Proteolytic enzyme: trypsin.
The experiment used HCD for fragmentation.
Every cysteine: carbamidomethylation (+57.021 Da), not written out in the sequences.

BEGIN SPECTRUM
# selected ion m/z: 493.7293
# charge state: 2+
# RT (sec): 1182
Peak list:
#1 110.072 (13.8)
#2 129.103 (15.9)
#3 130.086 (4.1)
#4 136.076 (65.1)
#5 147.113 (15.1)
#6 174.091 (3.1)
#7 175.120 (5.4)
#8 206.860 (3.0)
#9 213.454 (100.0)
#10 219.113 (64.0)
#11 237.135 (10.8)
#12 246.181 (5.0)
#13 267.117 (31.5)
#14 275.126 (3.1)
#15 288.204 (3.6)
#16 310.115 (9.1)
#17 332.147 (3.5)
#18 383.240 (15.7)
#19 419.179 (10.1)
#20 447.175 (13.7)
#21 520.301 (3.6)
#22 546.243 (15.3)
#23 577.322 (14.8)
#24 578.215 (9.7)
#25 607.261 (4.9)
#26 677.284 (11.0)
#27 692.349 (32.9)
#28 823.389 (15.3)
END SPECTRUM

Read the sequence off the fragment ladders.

The 2+ precursor at m/z 493.7293 corresponds to a neutral mass of 985.444 Da.

y series from the C-terminal end, starting value H2O + H+ (19.018):
y1 147.113: +128.095 = K
y2 246.181: +99.068 = V
y3 383.240: +137.059 = H
y4 520.301: +137.061 = H
y5 577.322: +57.021 = G
y6 692.349: +115.027 = D
y7 823.389: +131.040 = M
Delta mass, final y ion to intact peptide (MH+): 163.06 = Y

YMDGHHVK is the matched peptide, and its calculated mass is 985.444 Da.

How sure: almost certain, 99%
Matched peaks: y1 at 147.113, y2 at 246.181, y3 at 383.240, y4 at 520.301, y5 at 577.322, y6 at 692.349, y7 at 823.389, y1-18 at 129.103, y1-17 at 130.086, a2 at 267.117, int(HV) at 237.135, int(HH) at 275.126, int(DGH) at 310.115, int(GHH) at 332.147, int(DGHH) at 447.175, immonium H at 110.072, immonium Y at 136.076